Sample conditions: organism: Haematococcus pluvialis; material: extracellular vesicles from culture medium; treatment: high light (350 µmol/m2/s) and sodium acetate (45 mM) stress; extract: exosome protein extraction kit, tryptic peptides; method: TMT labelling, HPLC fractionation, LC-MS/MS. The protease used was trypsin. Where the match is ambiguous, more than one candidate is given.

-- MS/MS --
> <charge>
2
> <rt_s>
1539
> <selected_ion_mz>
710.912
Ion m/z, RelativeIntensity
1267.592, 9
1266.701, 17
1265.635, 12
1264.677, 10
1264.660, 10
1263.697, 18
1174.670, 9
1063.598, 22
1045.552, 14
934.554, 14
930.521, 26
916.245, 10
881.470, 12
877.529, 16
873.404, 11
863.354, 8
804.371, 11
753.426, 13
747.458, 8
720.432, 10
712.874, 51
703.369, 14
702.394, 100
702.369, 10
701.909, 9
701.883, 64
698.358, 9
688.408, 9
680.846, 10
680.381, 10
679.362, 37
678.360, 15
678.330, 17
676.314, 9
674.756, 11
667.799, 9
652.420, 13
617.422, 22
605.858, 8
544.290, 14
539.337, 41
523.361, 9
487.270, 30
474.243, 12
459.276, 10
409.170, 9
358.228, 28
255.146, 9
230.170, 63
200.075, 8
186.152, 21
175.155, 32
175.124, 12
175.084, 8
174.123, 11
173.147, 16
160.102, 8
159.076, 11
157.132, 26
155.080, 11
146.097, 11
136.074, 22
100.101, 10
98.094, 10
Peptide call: [TMT6plex]-QEGPGALYK[TMT6plex]
Estimated confidence: 99%
Modified residues: a TMT 6/10/11-plex tag on the N-terminus and a TMT 6/10/11-plex tag on K9
Elemental formula: C59[13C]8H107N13[15N]2O18
Calculated mass: 1419.8128 Da
Bond coverage: 7 of 8
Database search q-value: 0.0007
Neutral mass: 1419.809 Da
Residues the ladder does not order: P4-G5
Assignments:
136.074  imm Y
230.170  intact tag
358.228  b(1)
459.276  a(2)
487.270  b(2)
539.337  y(2)
544.290  b(3)
652.420  y(3)
698.358  b(5)
701.909  prec-H2O++
702.394  prec-NH3++
877.529  y(6)
934.554  y(7)
1045.552  b(8)
1063.598  y(8)